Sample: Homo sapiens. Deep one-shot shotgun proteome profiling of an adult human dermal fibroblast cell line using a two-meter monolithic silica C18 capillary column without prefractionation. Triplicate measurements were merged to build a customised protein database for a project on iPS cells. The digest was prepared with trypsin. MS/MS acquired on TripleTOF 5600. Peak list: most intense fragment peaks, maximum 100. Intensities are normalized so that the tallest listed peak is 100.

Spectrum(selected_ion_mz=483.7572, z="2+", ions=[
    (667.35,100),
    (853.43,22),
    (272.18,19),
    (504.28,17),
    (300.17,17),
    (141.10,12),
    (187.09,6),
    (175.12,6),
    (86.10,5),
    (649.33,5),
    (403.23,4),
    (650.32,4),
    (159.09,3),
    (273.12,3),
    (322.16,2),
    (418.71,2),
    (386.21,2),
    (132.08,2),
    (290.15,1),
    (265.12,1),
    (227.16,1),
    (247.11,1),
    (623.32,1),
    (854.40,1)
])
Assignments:
86.10: imm(L/I)
159.09: imm(W)
175.12: y1+
247.11: int. YT-H2O
265.12: int. YT
272.18: a2+
273.12: y2-NH3+
290.15: y2+
300.17: b2+
386.21: y3-NH3+
403.23: y3+
418.71: y6-NH3++
504.28: y4+
649.33: y5-H2O+
650.32: y5-NH3+
667.35: y5+
853.43: y6+
Possible sequences:
1) LWYTLDR [99%]
Theoretical neutral mass: 965.4971 Da
Error: +2.9 ppm
Bonds covered: 6 of 6
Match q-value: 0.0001
Order not fixed by the main ion series: none